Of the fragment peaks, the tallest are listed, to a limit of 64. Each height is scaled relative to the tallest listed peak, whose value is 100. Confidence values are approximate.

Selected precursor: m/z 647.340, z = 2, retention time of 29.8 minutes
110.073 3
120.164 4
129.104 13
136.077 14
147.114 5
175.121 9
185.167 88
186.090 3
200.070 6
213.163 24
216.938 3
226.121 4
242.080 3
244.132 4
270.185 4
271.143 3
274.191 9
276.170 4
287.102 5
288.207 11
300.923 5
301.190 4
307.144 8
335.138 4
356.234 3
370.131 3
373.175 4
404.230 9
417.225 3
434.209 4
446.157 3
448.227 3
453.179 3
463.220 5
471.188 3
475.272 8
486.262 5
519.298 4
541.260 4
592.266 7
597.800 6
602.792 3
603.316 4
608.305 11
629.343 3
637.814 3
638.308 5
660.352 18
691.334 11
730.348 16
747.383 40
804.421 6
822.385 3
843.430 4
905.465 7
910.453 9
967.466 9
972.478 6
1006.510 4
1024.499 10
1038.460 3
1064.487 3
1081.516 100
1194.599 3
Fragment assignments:
175.121 y1 +R
276.170 y2 +T
404.230 y4 +GA
475.272 y5 +A
660.352 y7 +GQ
747.383 y8 +S
910.453 y9 +Y
967.466 y10 +G
1024.499 y11 +G
1081.516 y12 +G
541.260 y12^2+
1194.599 y13 +I
597.800 y13^2+
213.163 b2 +VI
270.185 b3 +G
730.348 y8-NH3
1064.487 y12-NH3
185.167 a2
186.090 internal GQ
335.138 internal GGGY
136.077 imm(Y)
Ranked matches:
* VIGGGYSGQAGATR 0.99
Molecular formula: C54H88N18O19; Calculated mass: 1292.6473 Da; Backbone bonds with an ion: 11 of 13; Protein: Small ribosomal subunit protein uS9 (rpsI, A0AB35FZT5); Residues: 68-81; Protein's organism: Leuconostoc gelidum; Order not fixed by the main ion series: G8-Q9, G11-A12

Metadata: The sample: material: bacterial cells; medium: meat simulation medium; time: exponential growth phase. Digested with trypsin. Acquired on Q Exactive HF-X with HCD.